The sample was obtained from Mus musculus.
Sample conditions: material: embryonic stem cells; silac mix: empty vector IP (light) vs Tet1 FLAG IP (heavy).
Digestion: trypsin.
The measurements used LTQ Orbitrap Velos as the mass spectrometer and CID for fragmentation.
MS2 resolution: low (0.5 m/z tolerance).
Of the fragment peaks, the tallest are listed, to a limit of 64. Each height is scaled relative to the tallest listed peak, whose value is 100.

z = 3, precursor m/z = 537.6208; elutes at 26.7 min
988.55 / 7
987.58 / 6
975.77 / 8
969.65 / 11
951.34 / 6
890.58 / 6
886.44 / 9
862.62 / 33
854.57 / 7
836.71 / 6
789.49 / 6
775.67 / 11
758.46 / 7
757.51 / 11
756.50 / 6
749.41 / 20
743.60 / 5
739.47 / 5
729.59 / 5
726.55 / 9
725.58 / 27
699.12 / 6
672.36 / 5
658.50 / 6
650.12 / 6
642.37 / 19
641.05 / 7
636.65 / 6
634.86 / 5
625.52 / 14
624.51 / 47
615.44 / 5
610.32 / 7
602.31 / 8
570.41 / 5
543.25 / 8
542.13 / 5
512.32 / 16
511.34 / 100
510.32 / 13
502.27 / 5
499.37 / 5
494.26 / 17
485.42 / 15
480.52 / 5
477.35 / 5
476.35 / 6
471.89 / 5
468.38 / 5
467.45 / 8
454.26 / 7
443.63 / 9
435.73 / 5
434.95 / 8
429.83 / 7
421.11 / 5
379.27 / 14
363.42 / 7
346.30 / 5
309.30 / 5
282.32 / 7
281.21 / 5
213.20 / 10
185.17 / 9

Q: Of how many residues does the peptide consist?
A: The peptide is 13 residues long.

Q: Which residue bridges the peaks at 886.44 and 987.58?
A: Peak-to-peak difference 101.14; matches threonine (T), residue mass 101.05.

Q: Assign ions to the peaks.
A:
454.26  y3 +WIK[Label:13C(6)15N(2)]
511.34  y4 +G
624.51  y5 +I
725.58  y6 +T
363.42  y6(2+)
854.57  y7 +E
969.65  y8 +D
543.25  b4
642.37  b5 +V
757.51  b6 +D
379.27  b6(2+)
886.44  b7 +E
443.63  b7(2+)
987.58  b8 +T
494.26  b8(2+)
672.36  b11(2+) +IGW
485.42  y8(2+) or b8-18(2+)
512.32  y4 13C
625.52  y5 13C
726.55  y6 13C

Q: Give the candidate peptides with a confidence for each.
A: FNR[Label:13C(6)15N(4)]DVDETIGWIK[Label:13C(6)15N(2)], probability 0.99

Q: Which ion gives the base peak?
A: Assignment for m/z 511.34: y4, i.e. the last 4 residues (GWIK), charge 1+.